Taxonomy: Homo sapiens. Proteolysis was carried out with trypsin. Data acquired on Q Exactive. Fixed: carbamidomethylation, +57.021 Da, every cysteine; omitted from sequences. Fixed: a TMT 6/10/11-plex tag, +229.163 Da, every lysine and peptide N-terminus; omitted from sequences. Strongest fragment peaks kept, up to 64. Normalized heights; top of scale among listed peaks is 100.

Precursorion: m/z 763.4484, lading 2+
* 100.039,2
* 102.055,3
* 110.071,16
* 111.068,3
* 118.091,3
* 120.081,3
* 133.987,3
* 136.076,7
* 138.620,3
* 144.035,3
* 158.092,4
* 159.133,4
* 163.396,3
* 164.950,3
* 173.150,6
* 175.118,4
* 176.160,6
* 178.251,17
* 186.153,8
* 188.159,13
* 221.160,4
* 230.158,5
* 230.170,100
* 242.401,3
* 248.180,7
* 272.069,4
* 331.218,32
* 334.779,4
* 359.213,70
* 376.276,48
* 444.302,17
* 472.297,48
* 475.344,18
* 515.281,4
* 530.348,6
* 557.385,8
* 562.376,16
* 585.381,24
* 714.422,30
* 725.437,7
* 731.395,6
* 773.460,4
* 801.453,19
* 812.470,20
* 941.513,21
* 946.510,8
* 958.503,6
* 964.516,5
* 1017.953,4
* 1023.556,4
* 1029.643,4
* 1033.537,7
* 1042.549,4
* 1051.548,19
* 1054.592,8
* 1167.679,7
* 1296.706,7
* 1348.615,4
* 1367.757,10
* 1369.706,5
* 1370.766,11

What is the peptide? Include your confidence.
  ELIESYSVK, 99%

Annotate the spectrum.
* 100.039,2 [?]
* 102.055,3 [E immonium]
* 110.071,16 [?]
* 111.068,3 [?]
* 118.091,3 [?]
* 120.081,3 [?]
* 133.987,3 [?]
* 136.076,7 [Y immonium]
* 138.620,3 [?]
* 144.035,3 [?]
* 158.092,4 [?]
* 159.133,4 [?]
* 163.396,3 [?]
* 164.950,3 [?]
* 173.150,6 [?]
* 175.118,4 [?]
* 176.160,6 [?]
* 178.251,17 [?]
* 186.153,8 [?]
* 188.159,13 [?]
* 221.160,4 [?]
* 230.158,5 [?]
* 230.170,100 [intact tag]
* 242.401,3 [?]
* 248.180,7 [?]
* 272.069,4 [?]
* 331.218,32 [a1]
* 334.779,4 [?]
* 359.213,70 [b1]
* 376.276,48 [y1]
* 444.302,17 [a2]
* 472.297,48 [b2]
* 475.344,18 [y2]
* 515.281,4 [?]
* 530.348,6 [?]
* 557.385,8 [a3]
* 562.376,16 [y3]
* 585.381,24 [b3]
* 714.422,30 [b4]
* 725.437,7 [y4]
* 731.395,6 [?]
* 773.460,4 [a5]
* 801.453,19 [b5]
* 812.470,20 [y5]
* 941.513,21 [y6]
* 946.510,8 [b6-H2O]
* 958.503,6 [?]
* 964.516,5 [b6]
* 1017.953,4 [?]
* 1023.556,4 [a7]
* 1029.643,4 [?]
* 1033.537,7 [b7-H2O]
* 1042.549,4 [?]
* 1051.548,19 [b7]
* 1054.592,8 [y7]
* 1167.679,7 [y8]
* 1296.706,7 [?]
* 1348.615,4 [?]
* 1367.757,10 [?]
* 1369.706,5 [?]
* 1370.766,11 [?]

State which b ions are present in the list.
b1, b2, b3, b4, b5, b6 and b7.

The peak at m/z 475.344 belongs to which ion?
The ion y2 accounts for m/z 475.344: the last 2 residues (VK), charge 1+.

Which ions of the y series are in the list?
y1, y2, y3, y4, y5, y6, y7 and y8.